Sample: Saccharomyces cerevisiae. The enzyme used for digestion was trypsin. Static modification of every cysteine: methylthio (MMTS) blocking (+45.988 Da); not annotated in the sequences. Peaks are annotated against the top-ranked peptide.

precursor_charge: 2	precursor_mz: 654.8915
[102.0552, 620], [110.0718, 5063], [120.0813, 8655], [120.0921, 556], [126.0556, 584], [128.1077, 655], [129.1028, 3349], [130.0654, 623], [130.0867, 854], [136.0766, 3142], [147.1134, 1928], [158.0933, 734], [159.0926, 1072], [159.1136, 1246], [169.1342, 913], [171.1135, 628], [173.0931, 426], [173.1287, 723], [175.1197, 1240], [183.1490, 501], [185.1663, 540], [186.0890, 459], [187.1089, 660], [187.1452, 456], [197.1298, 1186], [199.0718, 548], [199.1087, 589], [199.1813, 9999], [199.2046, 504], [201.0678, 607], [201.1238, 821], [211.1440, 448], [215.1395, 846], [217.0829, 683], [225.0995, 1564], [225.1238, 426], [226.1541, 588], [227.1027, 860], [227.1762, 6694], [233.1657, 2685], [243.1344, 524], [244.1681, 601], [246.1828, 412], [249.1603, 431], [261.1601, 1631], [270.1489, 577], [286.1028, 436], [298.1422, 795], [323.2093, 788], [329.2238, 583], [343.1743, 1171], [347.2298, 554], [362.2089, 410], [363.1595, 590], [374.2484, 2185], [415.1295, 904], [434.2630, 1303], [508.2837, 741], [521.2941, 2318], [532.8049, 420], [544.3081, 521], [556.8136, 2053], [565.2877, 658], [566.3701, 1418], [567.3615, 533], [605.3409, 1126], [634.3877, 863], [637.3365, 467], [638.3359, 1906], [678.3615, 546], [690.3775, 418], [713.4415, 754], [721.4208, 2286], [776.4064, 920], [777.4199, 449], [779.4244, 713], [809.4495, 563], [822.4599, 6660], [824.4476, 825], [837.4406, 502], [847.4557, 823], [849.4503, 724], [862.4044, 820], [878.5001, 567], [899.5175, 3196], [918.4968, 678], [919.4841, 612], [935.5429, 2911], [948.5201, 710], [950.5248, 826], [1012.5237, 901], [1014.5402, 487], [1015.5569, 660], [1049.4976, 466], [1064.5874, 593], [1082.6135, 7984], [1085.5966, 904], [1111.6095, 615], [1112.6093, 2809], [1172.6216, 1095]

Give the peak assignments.
120.0813 [imm. F], 129.1028 [y1-H2O], 130.0867 [y1-NH3], 147.1134 [y1], 173.1287 [internal SI-CO], 187.1452 [internal LT-CO], 197.1298 [internal LT-H2O], 199.1813 [a2], 201.1238 [internal SI], 215.1395 [internal LT], 227.1762 [b2], 233.1657 [internal IF-CO], 261.1601 [internal IF], 329.2238 [y3-H2O], 347.2298 [y3], 362.2089 [internal FLT], 374.2484 [b3], 434.2630 [y4], 521.2941 [y5], 532.8049 [y10-H2O++], 822.4599 [y8], 935.5429 [y9], 1082.6135 [y10]

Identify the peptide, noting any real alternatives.
IIFLTSISSSLK
Match confidence: 99%

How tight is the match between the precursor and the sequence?
Theoretical m/z = 654.8923, thus error = -1.2 ppm.

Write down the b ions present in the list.
b2 and b3.

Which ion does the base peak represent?
m/z: 199.1813 | Ion: a2 | Description: the first 2 residues (II), charge 1+, minus CO